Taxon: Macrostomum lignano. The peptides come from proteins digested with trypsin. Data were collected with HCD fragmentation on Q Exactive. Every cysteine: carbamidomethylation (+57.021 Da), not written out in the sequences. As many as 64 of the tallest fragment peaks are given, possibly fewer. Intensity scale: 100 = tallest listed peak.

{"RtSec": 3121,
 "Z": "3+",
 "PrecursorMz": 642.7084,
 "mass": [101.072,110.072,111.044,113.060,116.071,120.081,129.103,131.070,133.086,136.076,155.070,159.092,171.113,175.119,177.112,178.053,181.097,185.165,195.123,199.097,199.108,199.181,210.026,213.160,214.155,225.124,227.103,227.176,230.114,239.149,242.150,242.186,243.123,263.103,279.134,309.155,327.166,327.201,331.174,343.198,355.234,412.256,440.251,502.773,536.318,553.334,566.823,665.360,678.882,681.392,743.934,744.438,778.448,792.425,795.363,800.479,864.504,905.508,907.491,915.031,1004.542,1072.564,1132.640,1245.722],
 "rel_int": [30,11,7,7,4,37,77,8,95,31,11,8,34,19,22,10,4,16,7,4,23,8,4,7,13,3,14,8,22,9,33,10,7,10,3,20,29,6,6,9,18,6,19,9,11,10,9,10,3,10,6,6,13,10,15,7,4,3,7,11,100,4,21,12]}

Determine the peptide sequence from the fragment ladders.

Neutral mass 1925.103 Da (precursor m/z 642.7084, 3+).

y ladder from the C-terminus, baseline water + proton = 19.018:
y1 175.119: +156.101 = R
y? 536.318: +361.199 = an unresolved gap
y? 665.360: +129.042 = E
y? 778.448: +113.088 = L/I
y? 907.491: +129.043 = E
y? 1004.542: +97.051 = P
y? 1132.640: +128.098 = K
y? 1245.722: +113.082 = L/I
Intact peptide (MH+) less the final y ion: 680.39 = an unresolved gap

b series, N-terminal end first, starting from the mass of a proton (1.007):
b2 199.108: +198.101 = possibly P + T (order not shown)
b3 327.166: +128.058 = Q
b4 440.251: +113.085 = L/I
b5 553.334: +113.083 = L/I
b6 681.392: +128.058 = Q

That gives [198.101]QLLQLKPELE[361.199]R; these steps do not settle the rest. L is written for L/I.

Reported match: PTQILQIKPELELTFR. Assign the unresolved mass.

198.101: PT, 198.100 by calculation
361.199: LTF, 361.200 by calculation
Peptide mass: 1925.099 Da (calculated).

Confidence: high, 99%
Peak labels:
m/z 101.072: Q immonium
m/z 120.081: F immonium
m/z 171.113: a2
m/z 175.119: y1
m/z 181.097: b2-H2O
m/z 199.108: b2
m/z 199.181: int IL-CO
m/z 214.155: int QI-CO
m/z 227.103: int PE
m/z 227.176: int IL
m/z 230.114: int TQ
m/z 242.150: int QI
m/z 242.186: int IK
m/z 309.155: b3-H2O
m/z 327.166: b3
m/z 343.198: int TQI
m/z 355.234: int QIL
m/z 412.256: a4
m/z 440.251: b4
m/z 502.773: y8^2
m/z 536.318: y4
m/z 553.334: b5
m/z 566.823: y9^2
m/z 665.360: y5
m/z 678.882: y11-NH3^2
m/z 681.392: b6
m/z 743.934: y12^2
m/z 744.438: y12^2+i
m/z 778.448: y6
m/z 800.479: y13^2
m/z 864.504: y14^2
m/z 907.491: y7
m/z 915.031: y15^2
m/z 1004.542: y8
m/z 1132.640: y9
m/z 1245.722: y10